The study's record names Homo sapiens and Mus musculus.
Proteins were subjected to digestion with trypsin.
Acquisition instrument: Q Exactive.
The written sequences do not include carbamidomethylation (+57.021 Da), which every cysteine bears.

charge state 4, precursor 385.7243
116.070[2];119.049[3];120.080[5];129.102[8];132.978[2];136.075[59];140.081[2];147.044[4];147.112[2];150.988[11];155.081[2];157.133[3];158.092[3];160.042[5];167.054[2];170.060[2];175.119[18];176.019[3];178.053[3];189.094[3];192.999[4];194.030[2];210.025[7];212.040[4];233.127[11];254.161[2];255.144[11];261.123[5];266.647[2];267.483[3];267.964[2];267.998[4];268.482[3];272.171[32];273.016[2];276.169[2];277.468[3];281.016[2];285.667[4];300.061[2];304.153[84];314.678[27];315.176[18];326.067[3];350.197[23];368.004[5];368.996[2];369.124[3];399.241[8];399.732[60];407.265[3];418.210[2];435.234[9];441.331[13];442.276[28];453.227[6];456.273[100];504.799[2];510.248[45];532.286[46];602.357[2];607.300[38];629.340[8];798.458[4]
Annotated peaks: y4 at 532.286; y5^2 at 315.176; y1-H2O at 129.102; y5 at 629.340; b7 at 798.458; y4^2 at 266.647; y1 at 147.112
Sequence: ELLITDLLPDNRK
Estimated probability: 90%
Chemical formula: C68H118N18O22 | Monoisotopic mass: 1538.8668 Da | Error: +0.8 ppm | Share of listed intensity explained: 11% | Bonds covered: 4 of 12 | Protein match: CCAAT/enhancer-binding protein zeta (CEBPZ, Q03701) | Species: Homo sapiens | Precursor neutral mass: 1538.868 Da | Stretches of unproven order: E1-L7, D10-R12